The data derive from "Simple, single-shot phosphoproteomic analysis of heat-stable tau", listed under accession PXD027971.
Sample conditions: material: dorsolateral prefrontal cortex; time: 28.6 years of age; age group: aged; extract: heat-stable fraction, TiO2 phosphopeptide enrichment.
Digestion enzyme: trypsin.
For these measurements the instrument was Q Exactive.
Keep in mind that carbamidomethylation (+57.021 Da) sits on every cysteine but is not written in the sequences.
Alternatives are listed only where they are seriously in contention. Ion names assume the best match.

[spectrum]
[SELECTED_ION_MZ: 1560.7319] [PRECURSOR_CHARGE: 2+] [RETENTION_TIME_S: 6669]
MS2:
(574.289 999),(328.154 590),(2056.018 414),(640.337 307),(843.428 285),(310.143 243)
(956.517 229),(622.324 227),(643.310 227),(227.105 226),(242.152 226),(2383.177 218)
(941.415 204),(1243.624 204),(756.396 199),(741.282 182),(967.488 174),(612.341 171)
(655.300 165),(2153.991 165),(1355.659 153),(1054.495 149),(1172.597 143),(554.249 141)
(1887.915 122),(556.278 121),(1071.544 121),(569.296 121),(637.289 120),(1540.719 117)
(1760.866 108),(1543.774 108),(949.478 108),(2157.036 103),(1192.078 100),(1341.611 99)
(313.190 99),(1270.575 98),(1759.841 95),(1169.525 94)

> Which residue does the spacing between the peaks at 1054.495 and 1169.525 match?
For a gap of 115.030, the match is aspartate (D), with residue mass 115.027.

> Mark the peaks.
574.29 y6+
741.28 y7+ +S[Phospho]
941.42 y9+ +SL
1054.50 y10+ +L
1169.53 y11+ +D
1270.58 y12+ +T
1341.61 y13+ +A
1540.72 y15+ +AQ
2153.99 y22+
242.15 b3+ +AGL
313.19 b4+ +A
640.34 b7+ +PET
967.49 b10+ +PET
556.28 y6-H2O+
643.31 y7-H3PO4+
756.40 y8-H3PO4+
843.43 y9-H3PO4+
956.52 y10-H3PO4+
1071.54 y11-H3PO4+
1172.60 y12-H3PO4+
1243.62 y13-H3PO4+
1543.77 y16-H3PO4+
1759.84 y18-H3PO4+
1887.92 y20-H3PO4+
2056.02 y22-H3PO4+
2157.04 y23-H3PO4+
2383.18 y25-H3PO4+
1192.08 y25-H3PO4++
1355.66 y28-H3PO4++
622.32 b7-H2O+
949.48 b10-H2O+
612.34 a7+
227.11 int. PE
310.14 int. PET-H2O
328.15 int. PET
554.25 int. PETPE
655.30 int. PETPET

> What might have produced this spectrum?
AGLAPETPETPAGASETAQATDLSLS[Phospho]PGGESK
P(correct): 0.90
Lower-ranked matches: none

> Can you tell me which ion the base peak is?
The m/z 574.289 peak is y6+, meaning the last 6 residues (PGGESK), charge 1+.

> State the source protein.
Proline rich transmembrane protein 2 (PRRT2, F6YBL7, Macaca mulatta), residues 65 to 96 (shared; other genes: 1).

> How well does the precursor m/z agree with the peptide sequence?
Calc. m/z 1560.7165, error +9.9 ppm.